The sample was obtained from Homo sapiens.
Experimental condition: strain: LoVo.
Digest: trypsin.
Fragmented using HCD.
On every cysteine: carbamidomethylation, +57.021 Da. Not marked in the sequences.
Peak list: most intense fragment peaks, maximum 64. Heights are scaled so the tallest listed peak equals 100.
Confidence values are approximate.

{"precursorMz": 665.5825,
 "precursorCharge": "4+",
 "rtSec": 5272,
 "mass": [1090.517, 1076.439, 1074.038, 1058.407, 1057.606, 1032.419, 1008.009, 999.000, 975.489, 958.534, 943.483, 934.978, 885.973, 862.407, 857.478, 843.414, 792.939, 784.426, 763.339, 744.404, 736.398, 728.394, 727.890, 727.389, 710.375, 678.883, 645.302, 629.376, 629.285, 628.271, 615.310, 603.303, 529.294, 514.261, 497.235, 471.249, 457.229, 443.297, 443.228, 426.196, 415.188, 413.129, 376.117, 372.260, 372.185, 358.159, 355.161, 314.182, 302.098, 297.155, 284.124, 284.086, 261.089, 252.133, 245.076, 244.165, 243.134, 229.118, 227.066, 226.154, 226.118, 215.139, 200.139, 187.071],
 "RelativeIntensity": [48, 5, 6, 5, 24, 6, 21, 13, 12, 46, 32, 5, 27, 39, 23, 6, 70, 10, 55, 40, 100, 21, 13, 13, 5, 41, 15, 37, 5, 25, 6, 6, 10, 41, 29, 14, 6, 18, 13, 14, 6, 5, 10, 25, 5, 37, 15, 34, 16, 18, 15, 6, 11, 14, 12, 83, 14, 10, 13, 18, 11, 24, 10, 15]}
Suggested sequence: [Carbamyl]-AAKEAMEDGEIDGNKVTLDWAKPK
Estimated confidence: 99%
Next best: none in contention
PTMs: carbamylation on the N-terminus; Calculated mass: 2658.2959 Da; Precursor mass error: +1.9 ppm; Taxon: Homo sapiens; Residues the ladder does not order: A1-K3, G9-E10, G13-K15, T17-L18, P23-K24
Marked peaks: 736.398 (y13++) | 244.165 (y2+) | 792.939 (y14++) | 958.534 (y8+) | 678.883 (y12++) | 514.261 (b5+) | 744.404 (y6+) | 629.376 (y5+) | 358.159 (int. EID) | 314.182 (b3+) | 943.483 (y17++) | 497.235 (b5-NH3+) | 885.973 (y16++) | 628.271 (b6-NH3+) | 372.260 (y3+) | 215.139 (int. TL) | 1057.606 (y9+) | 1008.009 (y18++) | 728.394 (y13-NH3++ isotope) | 226.154 (y2-H2O+) | 443.297 (y4+) | 297.155 (b3-NH3+) | 302.098 (int. EDG) | 645.302 (b6+) | 187.071 (int. GE) | 426.196 (b4-NH3+) | 243.134 (int. EI) | 227.066 (int. ED-H2O) | 443.228 (b4+) | 727.890 (y13-NH3++) | 999.000 (y18-H2O++) | 245.076 (int. ED) | 261.089 (int. ME) | 229.118 (int. ID) | 376.117 (int. MED) | 784.426 (y14-NH3++) | 200.139 (int. AK) | 284.086 (int. EDG-H2O) | 934.978 (y17-NH3++) | 1058.407 (b10-NH3+)